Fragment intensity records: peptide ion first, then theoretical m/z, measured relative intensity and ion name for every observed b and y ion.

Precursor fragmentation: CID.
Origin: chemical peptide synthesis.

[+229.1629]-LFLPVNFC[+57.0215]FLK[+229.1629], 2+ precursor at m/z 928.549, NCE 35
<pre>
343.254 / 0.130 "b1"
376.276 / 0.100 "y1"
489.360 / 0.040 "y2"
490.323 / 0.380 "b2"
578.823 / 0.040 "y7^2+"
603.407 / 0.430 "b3"
627.349 / 0.040 "y8^2+"
683.891 / 0.210 "y9^2+"
796.459 / 0.160 "y4"
799.528 / 0.050 "b5"
913.571 / 0.030 "b6"
943.527 / 0.070 "y5"
1057.570 / 0.030 "y6"
1156.639 / 0.030 "y7"
1220.670 / 0.050 "b8"
1253.691 / 1.000 "y8"
1366.775 / 0.140 "y9"
1367.738 / 0.110 "b9"
1480.822 / 0.070 "b10"
1513.844 / 0.190 "y10"
</pre>

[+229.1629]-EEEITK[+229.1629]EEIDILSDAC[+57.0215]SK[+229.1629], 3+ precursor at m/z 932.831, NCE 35
<pre>
359.213 / 0.030 "b1"
376.276 / 0.040 "y1"
463.308 / 0.050 "y2"
488.255 / 0.040 "b2"
594.847 / 0.040 "b6^2+"
617.298 / 0.070 "b3"
623.338 / 0.090 "y3"
659.369 / 0.140 "b7^2+"
694.376 / 0.330 "y4"
723.890 / 0.360 "b8^2+"
730.382 / 0.040 "b4"
780.432 / 0.100 "b9^2+"
809.402 / 0.120 "y5"
831.430 / 0.030 "b5"
837.946 / 1.000 "b10^2+"
894.488 / 0.220 "b11^2+"
896.435 / 0.320 "y6"
951.030 / 0.130 "b12^2+"
983.532 / 0.030 "y13^2+"
994.546 / 0.080 "b13^2+"
1009.519 / 0.190 "y7"
1034.056 / 0.060 "y14^2+"
1052.059 / 0.460 "b14^2+"
1087.578 / 0.120 "b15^2+"
1090.598 / 0.030 "y15^2+"
1122.603 / 0.280 "y8"
1155.119 / 0.040 "y16^2+"
1167.593 / 0.050 "b16^2+"
1188.688 / 0.010 "b6"
1211.109 / 0.030 "b17^2+"
1219.641 / 0.060 "y17^2+"
1237.630 / 0.090 "y9"
1317.730 / 0.020 "b7"
1350.714 / 0.060 "y10"
1446.773 / 0.010 "b8"
1479.756 / 0.030 "y11"
1608.799 / 0.010 "y12"
1674.884 / 0.020 "b10"
</pre>

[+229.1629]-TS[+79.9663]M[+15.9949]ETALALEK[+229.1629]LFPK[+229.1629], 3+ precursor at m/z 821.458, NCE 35
<pre>
331.218 / 0.030 "b1"
376.276 / 0.280 "y1"
473.328 / 0.550 "y2"
498.216 / 0.060 "b2"
545.873 / 0.190 "y5^2+"
610.394 / 0.110 "y6^2+"
620.397 / 0.240 "y3"
645.252 / 0.050 "b3"
666.936 / 0.130 "y7^2+"
702.455 / 0.150 "y8^2+"
733.481 / 0.180 "y4"
758.997 / 0.260 "y9^2+"
774.294 / 0.930 "b4"
794.516 / 1.000 "y10^2+"
845.039 / 0.100 "y11^2+"
865.446 / 0.140 "b11^2+"
875.342 / 0.100 "b5"
909.561 / 0.100 "y12^2+"
921.988 / 0.180 "b12^2+"
946.379 / 0.240 "b6"
983.078 / 0.250 "y13^2+"
995.522 / 0.400 "b13^2+"
1044.049 / 0.020 "b14^2+"
1059.463 / 0.050 "b7"
1066.578 / 0.060 "y14^2+"
1090.739 / 0.050 "y5"
1130.500 / 0.030 "b8"
1219.781 / 0.020 "y6"
1243.584 / 0.010 "b9"
1372.627 / 0.030 "b10"
1403.903 / 0.010 "y8"
</pre>

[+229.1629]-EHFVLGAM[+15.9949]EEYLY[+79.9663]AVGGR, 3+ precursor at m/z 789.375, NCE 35
<pre>
230.137 / 0.060 "y5^2+"
232.140 / 0.010 "y2"
248.639 / 0.050 "b2^2+"
289.162 / 0.180 "y3"
322.174 / 0.050 "b3^2+"
351.652 / 0.020 "y6^2+"
359.213 / 0.050 "b1"
371.708 / 0.100 "b4^2+"
388.230 / 0.100 "y4"
408.194 / 0.030 "y7^2+"
428.250 / 0.090 "b5^2+"
456.761 / 0.240 "b6^2+"
459.267 / 0.190 "y5"
489.726 / 0.100 "y8^2+"
492.279 / 0.080 "b7^2+"
496.272 / 0.110 "b2"
554.247 / 0.020 "y9^2+"
565.797 / 0.300 "b8^2+"
618.768 / 0.080 "y10^2+"
630.318 / 0.270 "b9^2+"
643.340 / 0.160 "b3"
692.286 / 0.120 "y11^2+"
694.840 / 1.000 "b10^2+"
702.297 / 0.590 "y6"
727.805 / 0.160 "y12^2+"
742.409 / 0.470 "b4"
756.315 / 0.790 "y13^2+"
776.371 / 0.300 "b11^2+"
812.857 / 0.140 "y14^2+"
815.381 / 0.450 "y7"
832.913 / 0.240 "b12^2+"
855.493 / 0.350 "b5"
862.392 / 0.050 "y15^2+"
912.514 / 0.150 "b6"
935.926 / 0.030 "y16^2+"
954.428 / 0.550 "b13^2+"
978.444 / 0.700 "y8"
983.551 / 0.230 "b7"
989.947 / 0.390 "b14^2+"
1004.455 / 0.050 "y17^2+"
1039.481 / 0.390 "b15^2+"
1067.992 / 0.290 "b16^2+"
1096.502 / 0.110 "b17^2+"
1107.487 / 0.170 "y9"
1130.587 / 0.060 "b8"
1236.530 / 0.090 "y10"
1259.629 / 0.020 "b9"
1383.565 / 0.060 "y11"
1388.672 / 0.040 "b10"
1454.602 / 0.010 "y12"
1511.624 / 0.030 "y13"
1551.735 / 0.020 "b11"
</pre>

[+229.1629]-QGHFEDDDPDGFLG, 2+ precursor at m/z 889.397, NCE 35
<pre>
358.229 / 0.010 "b1"
415.250 / 0.010 "b2"
508.240 / 0.010 "y5"
529.741 / 0.010 "b7^2+"
552.309 / 0.040 "b3"
587.254 / 0.090 "b8^2+"
605.293 / 0.250 "y6"
635.781 / 0.020 "b9^2+"
693.294 / 0.340 "b10^2+"
699.378 / 0.070 "b4"
720.320 / 0.060 "y7"
721.805 / 0.330 "b11^2+"
795.339 / 0.620 "b12^2+"
828.420 / 0.080 "b5"
835.347 / 0.020 "y8"
851.881 / 1.000 "b13^2+"
943.447 / 0.060 "b6"
1058.474 / 0.130 "b7"
1079.416 / 0.020 "y10"
1173.501 / 0.620 "b8"
1226.485 / 0.010 "y11"
1385.581 / 0.040 "b10"
1442.602 / 0.010 "b11"
</pre>

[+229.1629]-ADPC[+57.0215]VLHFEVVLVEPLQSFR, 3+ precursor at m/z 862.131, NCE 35
<pre>
301.207 / 0.012 "b1"
409.219 / 0.024 "y3"
416.234 / 0.235 "b2"
488.267 / 0.012 "y8^2+"
511.768 / 0.188 "b7^2+"
513.287 / 0.071 "b3"
537.278 / 0.024 "y4"
544.809 / 0.035 "y9^2+"
585.302 / 0.212 "b8^2+"
594.343 / 0.012 "y10^2+"
643.877 / 0.059 "y11^2+"
650.362 / 0.600 "y5"
673.318 / 0.047 "b4"
699.358 / 0.953 "b10^2+"
708.398 / 0.024 "y12^2+"
747.415 / 0.518 "y6"
748.892 / 0.859 "b11^2+"
772.386 / 0.153 "b5"
781.932 / 0.047 "y13^2+"
805.434 / 1.000 "b12^2+"
850.462 / 0.047 "y14^2+"
876.457 / 0.435 "y7"
885.470 / 0.141 "b6"
919.490 / 0.353 "b14^2+"
956.538 / 0.024 "y16^2+"
968.016 / 0.024 "b15^2+"
975.526 / 0.388 "y8"
1022.529 / 0.047 "b7"
1024.558 / 0.035 "b16^2+"
1036.553 / 0.024 "y17^2+"
1085.080 / 0.082 "y18^2+"
1088.610 / 0.318 "y9"
1132.103 / 0.024 "b18^2+"
1142.593 / 0.035 "y19^2+"
1169.598 / 0.035 "b8"
1187.678 / 0.188 "y10"
1205.638 / 0.024 "b19^2+"
1286.747 / 0.071 "y11"
1397.708 / 0.012 "b10"
1415.789 / 0.035 "y12"
1496.777 / 0.024 "b11"
1562.858 / 0.024 "y13"
</pre>

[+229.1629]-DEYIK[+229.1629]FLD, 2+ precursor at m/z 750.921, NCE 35
<pre>
345.197 / 0.120 "b1"
474.240 / 0.150 "b2"
554.326 / 0.390 "b5^2+"
627.860 / 0.540 "b6^2+"
637.303 / 0.200 "b3"
684.402 / 1.000 "b7^2+"
864.539 / 0.050 "y5"
1027.603 / 0.140 "y6"
1107.645 / 0.010 "b5"
1156.645 / 0.130 "y7"
1254.714 / 0.020 "b6"
</pre>

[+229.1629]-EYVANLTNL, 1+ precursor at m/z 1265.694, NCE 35
<pre>
359.213 / 0.030 "b1"
522.276 / 0.280 "b2"
621.345 / 0.430 "b3"
645.357 / 0.010 "y6"
692.382 / 0.420 "b4"
806.425 / 0.790 "b5"
907.488 / 0.020 "y8"
919.509 / 1.000 "b6"
1020.556 / 0.670 "b7"
1134.599 / 0.560 "b8"
</pre>

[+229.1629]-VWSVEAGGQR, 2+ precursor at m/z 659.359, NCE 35
<pre>
329.239 / 0.390 "b1"
360.199 / 0.010 "y3"
417.220 / 0.050 "y4"
488.258 / 0.710 "y5"
515.318 / 0.200 "b2"
602.350 / 0.180 "b3"
617.300 / 0.130 "y6"
701.418 / 0.180 "b4"
716.369 / 0.110 "y7"
803.401 / 0.360 "y8"
830.461 / 0.680 "b5"
901.498 / 0.220 "b6"
958.520 / 0.120 "b7"
989.480 / 1.000 "y9"
1015.541 / 0.100 "b8"
1143.600 / 0.110 "b9"
</pre>

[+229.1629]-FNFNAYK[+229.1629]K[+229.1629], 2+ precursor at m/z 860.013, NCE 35
<pre>
376.276 / 0.540 "y1"
377.239 / 0.410 "b1"
484.321 / 0.090 "y4^2+"
491.282 / 0.330 "b2"
541.342 / 0.070 "y5^2+"
614.876 / 0.200 "y6^2+"
638.350 / 0.350 "b3"
672.379 / 1.000 "b7^2+"
733.534 / 0.530 "y2"
752.393 / 0.630 "b4"
823.430 / 0.720 "b5"
896.597 / 0.610 "y3"
967.634 / 0.620 "y4"
986.493 / 0.380 "b6"
1081.677 / 0.640 "y5"
1228.745 / 0.480 "y6"
1342.788 / 0.790 "y7"
1343.751 / 0.810 "b7"
</pre>

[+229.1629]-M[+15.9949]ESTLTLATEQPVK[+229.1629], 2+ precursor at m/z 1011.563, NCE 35
<pre>
376.276 / 0.571 "y1"
572.397 / 1.000 "y3"
700.456 / 0.428 "y4"
807.412 / 0.428 "b5"
829.498 / 0.286 "y5"
908.460 / 0.286 "b6"
930.546 / 0.571 "y6"
1001.583 / 0.428 "y7"
1092.581 / 0.286 "b8"
1114.667 / 0.428 "y8"
1193.629 / 0.143 "b9"
1215.715 / 0.286 "y9"
1322.671 / 0.143 "b10"
1450.730 / 0.286 "b11"
1516.878 / 0.286 "y12"
1646.851 / 0.143 "b13"
</pre>

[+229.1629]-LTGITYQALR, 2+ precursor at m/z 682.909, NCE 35
<pre>
288.203 / 0.030 "y2"
343.254 / 0.470 "b1"
359.240 / 0.050 "y3"
376.208 / 0.060 "y6^2+"
444.302 / 0.200 "b2"
461.261 / 0.010 "y8^2+"
487.299 / 0.050 "y4"
501.323 / 0.270 "b3"
614.407 / 0.450 "b4"
650.362 / 0.200 "y5"
715.455 / 0.530 "b5"
751.410 / 0.300 "y6"
864.494 / 0.100 "y7"
878.518 / 0.190 "b6"
921.515 / 0.490 "y8"
1006.577 / 0.310 "b7"
1022.563 / 1.000 "y9"
1077.614 / 0.370 "b8"
1190.698 / 0.260 "b9"
</pre>